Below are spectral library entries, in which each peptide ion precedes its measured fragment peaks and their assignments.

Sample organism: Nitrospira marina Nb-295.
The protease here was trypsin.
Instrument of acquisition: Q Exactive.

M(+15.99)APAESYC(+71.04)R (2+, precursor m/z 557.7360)
-----
[166.0862,3]
[169.0977,16] (internal AP)
[169.1336,2]
[171.0760,2]
[174.0580,2]
[175.1192,10] (y1)
[189.0866,4] (internal ES-CO)
[191.0851,82] (a2)
[199.1804,42]
[217.0819,3] (internal ES)
[219.0624,3]
[219.0801,24] (b2)
[227.1759,18]
[230.1136,13]
[298.1410,4] (internal PAE)
[303.1808,2]
[332.1379,3] (y2-NH3)
[349.1661,3] (y2)
[417.2194,16]
[448.7010,5] (y7++)
[449.2044,9]
[512.2279,4] (y3)
[525.7349,3] (prec-CH4SO++)
[589.2713,21]
[599.2618,25] (y4)
[600.2574,4]
[660.3071,42]
[728.3031,26] (y5)
[771.3405,3]
[788.3642,13]
[799.3387,30] (y6)
[800.3555,7]
[872.3809,5]
[879.3751,5] (y7-NH3)
[889.4133,52]
[896.3938,100] (y7)
[967.4390,4] (y8)
[977.4149,11]
-----
Estimated confidence: fairly high, 90%